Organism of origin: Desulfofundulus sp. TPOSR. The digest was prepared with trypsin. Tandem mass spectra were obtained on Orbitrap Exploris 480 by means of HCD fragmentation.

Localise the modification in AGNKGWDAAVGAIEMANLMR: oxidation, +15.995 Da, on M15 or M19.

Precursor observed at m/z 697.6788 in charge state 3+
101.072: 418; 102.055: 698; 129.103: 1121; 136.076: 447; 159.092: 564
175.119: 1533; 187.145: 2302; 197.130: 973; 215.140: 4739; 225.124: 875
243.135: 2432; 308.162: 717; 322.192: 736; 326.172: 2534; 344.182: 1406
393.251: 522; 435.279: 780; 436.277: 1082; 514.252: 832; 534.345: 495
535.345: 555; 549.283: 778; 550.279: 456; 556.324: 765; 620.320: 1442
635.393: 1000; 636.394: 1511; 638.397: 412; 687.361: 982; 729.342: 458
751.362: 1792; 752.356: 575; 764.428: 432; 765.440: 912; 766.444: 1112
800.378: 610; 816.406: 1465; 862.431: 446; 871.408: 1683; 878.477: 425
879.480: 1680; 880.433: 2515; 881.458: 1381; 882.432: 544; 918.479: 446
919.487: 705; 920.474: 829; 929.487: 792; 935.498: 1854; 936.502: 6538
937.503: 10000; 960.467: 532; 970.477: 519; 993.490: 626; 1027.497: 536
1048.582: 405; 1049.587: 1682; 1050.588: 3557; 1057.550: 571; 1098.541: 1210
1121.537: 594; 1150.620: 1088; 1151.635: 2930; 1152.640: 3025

y4 at 549.283 and y5 at 620.320: consistent with M19, not with M15. Site = M19; peptide = AGNKGWDAAVGAIEMANLM[Oxidation]R.

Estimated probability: 99%
Peak annotations:
751.362 → y6
871.408 → b9
175.119 → y1
816.406 → y7-CH4SO
620.320 → y5
1098.541 → b12
687.361 → y6-CH4SO
514.252 → b11(2+)
929.487 → y8-CH4SO
549.283 → y4
556.324 → y5-CH4SO
102.055 → imm. E
993.490 → y8
800.378 → b8
1121.537 → y10
1057.550 → y10-CH4SO
159.092 → imm. W
1027.497 → b11
970.477 → b10
101.072 → a2
Another precursor seems to contribute: ELTLGNETVLFR/2 at m/z 696.38, with b2 243.135, b3 344.182, y4 534.345, y5 635.393, y6 764.428, y7 878.477, y8 935.498, y9 1048.582